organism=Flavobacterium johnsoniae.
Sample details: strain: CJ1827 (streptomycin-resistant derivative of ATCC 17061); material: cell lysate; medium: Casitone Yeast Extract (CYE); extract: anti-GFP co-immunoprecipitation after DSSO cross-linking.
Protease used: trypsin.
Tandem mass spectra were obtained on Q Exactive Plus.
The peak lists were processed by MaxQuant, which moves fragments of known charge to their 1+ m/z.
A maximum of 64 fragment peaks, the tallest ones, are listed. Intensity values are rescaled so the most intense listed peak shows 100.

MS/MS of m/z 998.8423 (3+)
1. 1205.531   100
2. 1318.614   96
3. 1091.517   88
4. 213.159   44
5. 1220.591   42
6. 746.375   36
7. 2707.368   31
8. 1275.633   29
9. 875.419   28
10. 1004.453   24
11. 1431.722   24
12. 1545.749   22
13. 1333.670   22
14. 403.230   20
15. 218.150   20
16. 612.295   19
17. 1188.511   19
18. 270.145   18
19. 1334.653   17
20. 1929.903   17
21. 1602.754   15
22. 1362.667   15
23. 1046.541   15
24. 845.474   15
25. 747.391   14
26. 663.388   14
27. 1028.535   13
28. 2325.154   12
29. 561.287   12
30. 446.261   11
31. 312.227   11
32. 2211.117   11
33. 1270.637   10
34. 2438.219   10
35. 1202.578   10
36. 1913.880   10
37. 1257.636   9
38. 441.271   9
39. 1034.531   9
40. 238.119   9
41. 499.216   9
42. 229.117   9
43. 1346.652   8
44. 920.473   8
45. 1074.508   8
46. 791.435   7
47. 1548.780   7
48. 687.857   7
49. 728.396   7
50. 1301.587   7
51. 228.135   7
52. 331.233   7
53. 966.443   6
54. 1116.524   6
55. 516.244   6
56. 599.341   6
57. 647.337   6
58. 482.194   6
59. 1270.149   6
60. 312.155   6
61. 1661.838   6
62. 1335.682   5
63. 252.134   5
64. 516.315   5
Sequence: NTIWYTTRGINNWVTRFNQFVAHR (speculative, 25%) / [+57.0215]-EKELNSIELFTWGVALSGPTEVM[+15.9949]GVSK (speculative, 10%) / [+57.0215]-EKELNSIELFTW[+15.9949]GVALSGPTEVMGVSK (speculative, 5%)
Matched peaks (best match):
1. 1205.531   100 = ?
2. 1318.614   96 = ?
3. 1091.517   88 = ?
4. 213.159   44 = ?
5. 1220.591   42 = ?
6. 746.375   36 = ?
7. 2707.368   31 = ?
8. 1275.633   29 = ?
9. 875.419   28 = ?
10. 1004.453   24 = ?
11. 1431.722   24 = y23-18^2
12. 1545.749   22 = ?
13. 1333.670   22 = y21^2
14. 403.230   20 = ?
15. 218.150   20 = ?
16. 612.295   19 = ?
17. 1188.511   19 = ?
18. 270.145   18 = ?
19. 1334.653   17 = ?
20. 1929.903   17 = ?
21. 1602.754   15 = b13-18
22. 1362.667   15 = ?
23. 1046.541   15 = ?
24. 845.474   15 = ?
25. 747.391   14 = ?
26. 663.388   14 = ?
27. 1028.535   13 = ?
28. 2325.154   12 = ?
29. 561.287   12 = ?
30. 446.261   11 = ?
31. 312.227   11 = ?
32. 2211.117   11 = ?
33. 1270.637   10 = ?
34. 2438.219   10 = ?
35. 1202.578   10 = ?
36. 1913.880   10 = ?
37. 1257.636   9 = y10-18
38. 441.271   9 = ?
39. 1034.531   9 = ?
40. 238.119   9 = ?
41. 499.216   9 = ?
42. 229.117   9 = ?
43. 1346.652   8 = ?
44. 920.473   8 = ?
45. 1074.508   8 = ?
46. 791.435   7 = ?
47. 1548.780   7 = ?
48. 687.857   7 = ?
49. 728.396   7 = ?
50. 1301.587   7 = ?
51. 228.135   7 = ?
52. 331.233   7 = ?
53. 966.443   6 = ?
54. 1116.524   6 = ?
55. 516.244   6 = ?
56. 599.341   6 = ?
57. 647.337   6 = ?
58. 482.194   6 = ?
59. 1270.149   6 = ?
60. 312.155   6 = b3-17
61. 1661.838   6 = ?
62. 1335.682   5 = ?
63. 252.134   5 = ?
64. 516.315   5 = ?